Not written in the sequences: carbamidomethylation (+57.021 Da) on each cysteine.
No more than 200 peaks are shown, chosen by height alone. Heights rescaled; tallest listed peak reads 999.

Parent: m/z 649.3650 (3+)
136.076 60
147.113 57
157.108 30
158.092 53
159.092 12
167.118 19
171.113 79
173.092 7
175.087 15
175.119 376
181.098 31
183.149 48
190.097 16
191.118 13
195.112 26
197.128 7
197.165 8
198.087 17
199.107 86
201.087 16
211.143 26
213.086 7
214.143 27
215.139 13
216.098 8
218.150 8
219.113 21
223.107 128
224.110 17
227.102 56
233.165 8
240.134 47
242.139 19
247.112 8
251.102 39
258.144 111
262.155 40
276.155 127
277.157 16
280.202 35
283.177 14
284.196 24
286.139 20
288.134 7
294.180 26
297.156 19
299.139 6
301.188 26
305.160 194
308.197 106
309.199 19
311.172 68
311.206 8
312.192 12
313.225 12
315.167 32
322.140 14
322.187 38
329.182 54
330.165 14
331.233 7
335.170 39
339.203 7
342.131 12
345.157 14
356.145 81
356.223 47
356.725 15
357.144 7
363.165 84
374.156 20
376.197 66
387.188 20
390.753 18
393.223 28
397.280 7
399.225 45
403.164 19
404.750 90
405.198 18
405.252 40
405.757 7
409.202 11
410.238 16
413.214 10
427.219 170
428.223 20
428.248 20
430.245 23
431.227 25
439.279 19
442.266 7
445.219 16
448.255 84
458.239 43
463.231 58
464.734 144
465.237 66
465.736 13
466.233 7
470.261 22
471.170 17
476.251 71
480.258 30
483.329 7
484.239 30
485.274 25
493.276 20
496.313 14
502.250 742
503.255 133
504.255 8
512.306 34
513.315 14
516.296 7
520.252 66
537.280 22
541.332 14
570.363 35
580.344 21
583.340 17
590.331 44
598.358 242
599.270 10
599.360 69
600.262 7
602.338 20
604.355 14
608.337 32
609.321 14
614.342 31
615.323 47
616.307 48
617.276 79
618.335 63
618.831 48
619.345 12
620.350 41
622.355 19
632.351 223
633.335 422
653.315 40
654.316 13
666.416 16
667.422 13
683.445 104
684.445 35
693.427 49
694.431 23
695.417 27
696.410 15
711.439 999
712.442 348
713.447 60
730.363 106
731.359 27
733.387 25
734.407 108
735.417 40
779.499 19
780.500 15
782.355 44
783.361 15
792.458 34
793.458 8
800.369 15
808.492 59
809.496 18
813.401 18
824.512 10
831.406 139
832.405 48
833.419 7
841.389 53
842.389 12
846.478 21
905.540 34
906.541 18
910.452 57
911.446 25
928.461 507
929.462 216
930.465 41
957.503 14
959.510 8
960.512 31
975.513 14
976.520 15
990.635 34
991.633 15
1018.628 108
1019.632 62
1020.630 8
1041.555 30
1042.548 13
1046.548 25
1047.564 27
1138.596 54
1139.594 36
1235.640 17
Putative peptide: KADIGLLPPLPTLDPEEK, probability 99%
Mods: none | Calculated monoisotopic mass: 1945.0772 Da | Intensity explained: 62% | Backbone bonds with an ion: 15 of 17 | Measured neutral mass: 1945.073 Da | Order taken from the database: K1-D3
Fragment matches:
  147.11 y1 +K
  276.16 y2 +E
  405.20 y3 +E
  502.25 y4 +P
  617.28 y5 +D
  730.36 y6 +L
  831.41 y7 +T
  928.46 y8 +P
  464.73 y8 2+
  1041.56 y9 +L
  1138.60 y10 +P
  1235.64 y11 +P
  618.34 y11 2+
  315.17 b3 +KAD
  428.25 b4 +I
  485.27 b5 +G
  598.36 b6 +L
  711.44 b7 +L
  356.22 b7 2+
  808.49 b8 +P
  404.75 b8 2+
  905.54 b9 +P
  1018.63 b10 +L
  258.14 y2-H2O
  387.19 y3-H2O
  484.24 y4-H2O
  599.27 y5-H2O
  813.40 y7-H2O
  910.45 y8-H2O
  609.32 y11-H2O 2+
  297.16 b3-H2O
  410.24 b4-H2O
  580.34 b6-H2O
  693.43 b7-H2O
  570.36 a6
  683.45 a7
  780.50 a8
  990.64 a10
  167.12 internal PP-CO
  171.11 internal IG
  181.10 internal PT-H2O
  183.15 internal LP-CO
  195.11 internal PP
  197.13 internal TL-H2O
  199.11 internal PT
  211.14 internal LP
  213.09 internal DP
  215.14 internal TL
  227.10 internal PE
  284.20 internal IGL
  286.14 internal DIG
  294.18 internal LPT-H2O
  308.20 internal LPP
  312.19 internal LPT
  330.17 internal TLD
  342.13 internal DPE
  356.15 internal PEE
  397.28 internal IGLL
  399.23 internal DIGL
  405.25 internal PPLP
  427.22 internal PTLD
  471.17 internal DPEE
  653.32 internal PTLDPE
  277.16 y2 13C
  309.20 internal LPP 13C
  356.73 b7 2+ 13C
  428.22 internal PTLD 13C
  465.24 y8 2+ 13C
  465.74 y8 2+ 13C2
  503.26 y4 13C
  504.26 y4 13C2
  599.36 b6 13C
  618.83 y11 2+ 13C
  654.32 internal PTLDPE 13C
  684.45 a7 13C
  694.43 b7-H2O 13C
  712.44 b7 13C
  713.45 b7 13C2
  809.50 b8 13C
  832.41 y7 13C
  906.54 b9 13C
  929.46 y8 13C
  930.47 y8 13C2
  991.63 a10 13C
  1019.63 b10 13C
  1020.63 b10 13C2
  1139.59 y10 13C

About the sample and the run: Digestion of the proteins employed trypsin.